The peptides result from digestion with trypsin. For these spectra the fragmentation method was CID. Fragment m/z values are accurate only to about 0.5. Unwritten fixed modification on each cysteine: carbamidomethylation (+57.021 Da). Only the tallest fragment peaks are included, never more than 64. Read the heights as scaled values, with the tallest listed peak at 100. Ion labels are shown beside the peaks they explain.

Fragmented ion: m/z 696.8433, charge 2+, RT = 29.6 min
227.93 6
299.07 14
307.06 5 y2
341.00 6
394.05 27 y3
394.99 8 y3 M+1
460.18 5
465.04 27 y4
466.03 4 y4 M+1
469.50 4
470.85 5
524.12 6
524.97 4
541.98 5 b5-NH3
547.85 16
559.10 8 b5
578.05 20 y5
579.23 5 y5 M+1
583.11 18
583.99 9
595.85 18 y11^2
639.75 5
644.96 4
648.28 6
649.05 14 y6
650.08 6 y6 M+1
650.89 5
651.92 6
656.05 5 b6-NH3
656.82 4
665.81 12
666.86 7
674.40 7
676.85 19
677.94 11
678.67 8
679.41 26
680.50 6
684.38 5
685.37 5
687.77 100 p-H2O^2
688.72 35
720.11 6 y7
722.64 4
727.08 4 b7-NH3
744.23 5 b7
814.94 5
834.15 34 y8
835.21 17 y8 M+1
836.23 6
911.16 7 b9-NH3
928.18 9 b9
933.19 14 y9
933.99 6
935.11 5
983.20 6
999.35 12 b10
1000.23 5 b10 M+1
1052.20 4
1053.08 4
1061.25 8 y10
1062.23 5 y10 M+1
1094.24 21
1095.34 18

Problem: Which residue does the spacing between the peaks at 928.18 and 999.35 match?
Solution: Measured gap 71.17 versus residue mass 71.04: a match to alanine (A).

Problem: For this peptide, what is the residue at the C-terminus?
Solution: Lysine, written K.

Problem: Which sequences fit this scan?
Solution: TTEQVNAALASCK
Probability: 99%

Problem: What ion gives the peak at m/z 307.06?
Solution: m/z 307.06 is identified as y2, representing the last 2 residues (CK), charge 1+.

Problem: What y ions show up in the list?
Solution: y2, y3, y4, y5, y6, y7, y8, y9, y10 and y11.